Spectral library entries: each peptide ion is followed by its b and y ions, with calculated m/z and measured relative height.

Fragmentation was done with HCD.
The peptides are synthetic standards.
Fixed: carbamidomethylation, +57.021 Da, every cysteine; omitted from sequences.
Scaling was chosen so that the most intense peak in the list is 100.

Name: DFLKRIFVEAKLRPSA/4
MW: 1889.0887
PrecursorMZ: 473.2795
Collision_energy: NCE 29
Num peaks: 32
177.087 1 y2
263.103 10 b2
272.166 2 y5^2+
274.140 4 y3
330.695 2 b5^2+
336.214 6 y6^2+
371.732 44 y7^2+
376.187 1 b3
430.241 7 y4
436.253 1 y8^2+
449.931 1 b11^3+
460.771 1 b7^2+
462.945 5 y12^3+
485.788 2 y9^2+
487.626 2 b12^3+
505.644 23 y13^3+
510.305 2 b8^2+
539.659 2 b13^3+
543.325 100 y5
543.338 100 y14^3+
559.322 4 y10^2+
574.827 16 b9^2+
592.361 7 y15^3+
601.021 3 b15^3+
610.345 5 b10^2+
615.864 2 y11^2+
671.420 3 y6
674.393 2 b11^2+
742.457 2 y7
757.962 1 y13^2+
773.467 2 b6
871.500 1 y8

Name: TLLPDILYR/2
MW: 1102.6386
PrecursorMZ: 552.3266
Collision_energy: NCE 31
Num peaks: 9
175.119 7 y1
215.139 62 b2
328.223 7 b3
388.719 21 y6^2+
445.261 5 y7^2+
564.350 15 y4
679.377 8 y5
776.430 100 y6
889.514 10 y7

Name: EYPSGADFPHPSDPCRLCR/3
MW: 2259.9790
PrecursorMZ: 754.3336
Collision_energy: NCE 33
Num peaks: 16
175.119 9 y1
293.113 11 b2
431.213 100 y6^2+
580.769 36 y9^2+
649.298 16 y10^2+
697.824 59 y11^2+
771.359 74 y12^2+
828.872 22 y13^2+
861.418 51 y6
864.391 10 y14^2+
867.352 4 b8
892.901 36 y15^2+
936.417 61 y16^2+
976.445 9 y7
984.944 56 y17^2+
1160.530 2 y9

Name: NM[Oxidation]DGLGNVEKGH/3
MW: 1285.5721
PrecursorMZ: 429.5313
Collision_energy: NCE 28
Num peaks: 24
156.077 40 y1
171.100 2 y3^2+
213.098 39 y2
235.622 2 y4^2+
262.086 20 b2
285.156 16 y5^2+
341.193 34 y3
342.177 10 y6^2+
370.688 76 y7^2+
377.113 4 b3
427.230 27 y8^2+
434.134 9 b4
455.741 100 y9^2+
470.236 63 y4
513.254 37 y10^2+
547.218 4 b5
569.304 29 y5
586.772 6 y11^2+
604.240 3 b6
683.347 13 y6
718.282 4 b7
740.369 45 y7
853.453 3 y8
910.474 2 y9

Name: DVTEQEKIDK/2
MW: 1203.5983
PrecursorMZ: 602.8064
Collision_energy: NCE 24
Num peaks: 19
147.113 13 y1
215.103 26 b2
262.140 16 y2
316.150 11 b3
375.224 8 y3
445.193 2 b4
445.235 3 y7^2+
495.759 100 y8^2+
503.319 11 y4
545.293 25 y9^2+
573.251 4 b5
632.361 10 y5
702.294 8 b6
760.420 21 y6
830.389 4 b7
889.463 24 y7
943.473 15 b8
990.510 56 y8
1058.500 20 b9

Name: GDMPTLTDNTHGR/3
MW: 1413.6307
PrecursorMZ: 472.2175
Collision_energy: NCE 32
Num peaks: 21
173.056 11 b2
175.119 5 y1
185.103 4 y3^2+
232.140 23 y2
235.627 4 y4^2+
292.649 8 y5^2+
304.096 5 b3
350.162 6 y6^2+
369.199 30 y3
400.686 44 y7^2+
457.228 46 y8^2+
470.247 14 y4
507.752 46 y9^2+
556.278 93 y10^2+
584.290 40 y5
621.798 3 y11^2+
699.317 39 y6
800.365 100 y7
913.449 54 y8
1014.496 39 y9
1111.549 2 y10

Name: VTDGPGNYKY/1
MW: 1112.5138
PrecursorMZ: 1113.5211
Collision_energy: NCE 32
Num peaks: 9
310.176 15 y2
473.239 15 y3
587.282 13 y4
641.289 15 b7
741.357 40 y6
798.378 100 y7
804.352 25 b8
913.405 22 y8
932.447 14 b9

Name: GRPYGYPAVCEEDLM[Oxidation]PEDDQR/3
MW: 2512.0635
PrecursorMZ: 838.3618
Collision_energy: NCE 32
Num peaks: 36
175.119 5 y1
214.130 5 b2
303.178 44 y2
380.167 13 y6^2+
396.195 6 b7^2+
418.204 8 y3
431.714 5 b8^2+
453.685 3 y7^2+
474.246 2 b4
481.248 3 b9^2+
531.267 3 b5
533.231 9 y4
561.263 2 b10^2+
625.785 3 b11^2+
662.274 6 y5
690.306 2 b12^2+
694.331 23 b6
747.820 8 b13^2+
759.327 100 y6
791.383 2 b7
804.362 2 b14^2+
862.421 22 b8
877.879 1 b15^2+
906.362 17 y7
961.489 25 b9
1019.446 6 y8
1121.520 5 b10
1134.473 6 y9
1250.562 3 b11
1263.516 3 y10
1379.605 2 b12
1392.558 2 y11
1494.632 10 b13
1552.589 2 y12
1607.716 2 b14
1754.751 2 b15

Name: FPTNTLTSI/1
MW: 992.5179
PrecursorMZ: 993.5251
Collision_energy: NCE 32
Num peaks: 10
219.134 17 y2
245.128 73 b2
320.182 13 y3
346.176 48 b3
460.219 76 b4
561.267 100 b5
674.351 52 b6
775.398 17 b7
846.457 30 y8
862.430 10 b8